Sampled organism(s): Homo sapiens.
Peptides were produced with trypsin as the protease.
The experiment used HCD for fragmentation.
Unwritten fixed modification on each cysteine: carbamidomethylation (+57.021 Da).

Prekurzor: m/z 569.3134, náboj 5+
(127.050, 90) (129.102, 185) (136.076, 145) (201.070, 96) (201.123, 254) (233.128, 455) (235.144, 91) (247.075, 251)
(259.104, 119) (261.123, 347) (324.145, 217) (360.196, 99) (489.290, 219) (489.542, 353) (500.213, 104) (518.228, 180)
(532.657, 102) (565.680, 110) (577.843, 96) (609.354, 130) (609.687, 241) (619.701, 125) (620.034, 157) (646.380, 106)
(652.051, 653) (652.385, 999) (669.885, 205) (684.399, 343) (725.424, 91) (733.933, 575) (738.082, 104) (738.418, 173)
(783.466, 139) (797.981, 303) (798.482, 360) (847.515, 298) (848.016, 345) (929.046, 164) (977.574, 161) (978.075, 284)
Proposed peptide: MDITGLSGNPYVKVNVYYGRKRIAK [90%]
PTMs: none
Chemical formula: C128H208N36O35S
Calculated mass: 2841.5324 Da
Precursor mass error: -0.6 ppm
Bonds covered: 10 of 24
Protein: Synaptotagmin-11 (SYT11, Q9BT88)
Residues: 321-345
Taxon: Homo sapiens
Residues the ladder does not order: M1-D2, I3-G5, S7-N9, N15-V16, Y17-K25
Fragment annotation: [(129.102, "y1-H2O"), (136.076, "Y immonium"), (201.123, "y2-NH3"), (233.128, "int. PY-CO"), (247.075, "b2"), (259.104, "int. SGN"), (261.123, "int. PY"), (500.213, "b5-H2O"), (518.228, "b5"), (577.843, "y9^2"), (619.701, "y15^3"), (620.034, "y15^3 13C"), (652.051, "y16^3"), (652.385, "y16^3 13C"), (684.399, "y11^2"), (725.424, "y12-NH3^2"), (733.933, "y12^2"), (738.082, "y19^3"), (738.418, "y19^3 13C"), (797.981, "y13^2"), (798.482, "y13^2 13C"), (847.515, "y14^2"), (848.016, "y14^2 13C"), (929.046, "y15^2"), (977.574, "y16^2"), (978.075, "y16^2 13C")]